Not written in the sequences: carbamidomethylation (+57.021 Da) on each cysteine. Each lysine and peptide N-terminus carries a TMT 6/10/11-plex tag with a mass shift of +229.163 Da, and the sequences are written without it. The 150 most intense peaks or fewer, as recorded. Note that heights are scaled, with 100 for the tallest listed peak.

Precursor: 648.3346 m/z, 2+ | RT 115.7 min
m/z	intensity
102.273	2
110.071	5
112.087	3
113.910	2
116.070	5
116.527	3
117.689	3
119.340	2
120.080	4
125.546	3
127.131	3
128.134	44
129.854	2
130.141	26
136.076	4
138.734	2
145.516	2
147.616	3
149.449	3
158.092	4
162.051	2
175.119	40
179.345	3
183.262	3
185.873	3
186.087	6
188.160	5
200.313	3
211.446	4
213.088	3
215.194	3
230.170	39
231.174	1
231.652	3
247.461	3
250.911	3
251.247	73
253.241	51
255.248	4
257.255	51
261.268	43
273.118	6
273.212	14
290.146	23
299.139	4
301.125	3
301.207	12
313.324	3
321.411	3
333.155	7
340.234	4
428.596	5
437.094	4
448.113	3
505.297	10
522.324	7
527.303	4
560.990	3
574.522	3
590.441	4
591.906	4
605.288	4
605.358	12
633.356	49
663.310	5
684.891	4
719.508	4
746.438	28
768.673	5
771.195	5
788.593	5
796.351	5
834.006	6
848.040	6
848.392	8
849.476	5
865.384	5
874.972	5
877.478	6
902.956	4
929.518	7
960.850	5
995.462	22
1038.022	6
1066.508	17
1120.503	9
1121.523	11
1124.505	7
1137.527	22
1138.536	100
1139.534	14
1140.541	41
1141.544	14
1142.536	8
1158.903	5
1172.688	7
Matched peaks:
b4 633.356
tag reporter 128.134
y1 175.119
intact tag 230.170
b5 746.438
tag reporter 130.141
y2 290.146
y8 995.462
a1 273.212
a4 605.358
b1 301.207
b3 505.297
y7 848.392
int FGQ 333.155
y2-NH3 273.118
b6 877.478
y5 663.310
y1-NH3 158.092
immonium F 120.080
immonium R-NH3 112.087
tag reporter 127.131
intact tag M+1 231.174
Plausible peptides:
1. AFGQLMEDR (confidence 0.99)
Modifications: only the fixed ones
Chemical formula: C53[13C]4H91N14[15N]O17S
Monoisotopic mass: 1294.6543 Da
Error: +0.3 ppm
Cleavages seen: 8 of 8
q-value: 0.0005
Species: Mytilus galloprovincialis
Observed mass: 1294.655 Da
Order taken from the database: none

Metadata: The sample comes from Mytilus galloprovincialis. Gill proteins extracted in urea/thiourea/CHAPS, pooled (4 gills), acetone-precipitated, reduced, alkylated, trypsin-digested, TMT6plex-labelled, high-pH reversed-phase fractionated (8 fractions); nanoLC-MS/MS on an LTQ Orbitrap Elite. The sample: run type: fraction series; material: gills; mixed conditions: control, solvent control (acetone) and TDCPP 10 µg/L at 7 and 28 days; extract: high pH reversed-phase peptide fraction; fraction: fraction 4. The sample was digested using trypsin. The mass spectrometer used for acquisition was LTQ Orbitrap Elite.